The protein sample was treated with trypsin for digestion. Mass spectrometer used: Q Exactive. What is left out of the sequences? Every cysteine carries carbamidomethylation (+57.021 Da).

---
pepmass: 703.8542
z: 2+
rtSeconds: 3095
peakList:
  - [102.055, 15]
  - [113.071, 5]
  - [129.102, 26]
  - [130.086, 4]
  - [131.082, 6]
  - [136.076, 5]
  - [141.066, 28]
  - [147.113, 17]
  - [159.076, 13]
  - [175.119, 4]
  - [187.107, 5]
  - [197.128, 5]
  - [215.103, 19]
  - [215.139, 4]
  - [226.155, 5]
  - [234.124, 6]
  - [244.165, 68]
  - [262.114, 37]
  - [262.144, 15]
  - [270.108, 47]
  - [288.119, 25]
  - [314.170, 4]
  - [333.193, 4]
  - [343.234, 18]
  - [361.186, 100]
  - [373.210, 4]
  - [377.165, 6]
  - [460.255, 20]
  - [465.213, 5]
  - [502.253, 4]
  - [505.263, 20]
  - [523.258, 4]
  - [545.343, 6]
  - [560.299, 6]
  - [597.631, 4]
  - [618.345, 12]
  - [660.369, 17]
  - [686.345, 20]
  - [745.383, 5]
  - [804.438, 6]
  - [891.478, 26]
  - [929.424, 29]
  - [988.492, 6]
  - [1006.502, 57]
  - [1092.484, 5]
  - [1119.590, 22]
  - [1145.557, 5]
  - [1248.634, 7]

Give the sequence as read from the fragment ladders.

With a charge of 2+, the precursor at m/z 703.8542 amounts to 1405.694 Da as a neutral molecule.

Reading the y ions from the C-terminus, with water plus a proton (19.018) as the start:
y1 147.113: +128.095 = K
y2 262.144: +115.031 = D
y3 377.165: +115.021 = D
y4 505.263: +128.098 = K
y5 618.345: +113.082 = L/I
y ion 804.438: +186.093 = maybe W, or S + V; order not shown
y ion 891.478: +87.040 = S
y ion 1006.502: +115.024 = D
y ion 1119.590: +113.088 = L/I
y ion 1248.634: +129.044 = E
Taking the last y ion from MH+ leaves 158.07 = maybe A + S, or G + T; order not shown

In the b series, reading runs from the N-terminus and begins at a proton (1.007):
b2 159.076: +158.069 = maybe A + S, or G + T; order not shown
b3 288.119: +129.043 = E
b ion 1145.557: +857.438 = residues left unassigned
The whole peptide (MH+ - H2O) lies 243.13 above the last b ion, matching maybe D + K, or R + S; order not shown

Result: <158.069>ELDS<186.093>LKDDK, incomplete where a mass is shown. L = Leu or Ile.

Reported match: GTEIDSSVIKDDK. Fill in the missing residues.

158.069 Da is GT, whose residues add up to 158.069.
186.093 Da is SV, whose residues add up to 186.100.
Total: 1405.694 Da calculated, 1405.694 Da from the precursor.

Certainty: confident, 99%
Peak assignments: 102.055: immonium E; 129.102: y1-18; 130.086: y1-17; 131.082: a2; 141.066: b2-18; 147.113: y1; 159.076: b2; 187.107: internal SV; 262.144: y2; 270.108: b3-18; 288.119: b3; 377.165: y3; 505.263: y4; 560.299: y10^2; 618.345: y5; 804.438: y7; 891.478: y8; 988.492: y9-18; 1006.502: y9; 1119.590: y10; 1145.557: b11; 1248.634: y11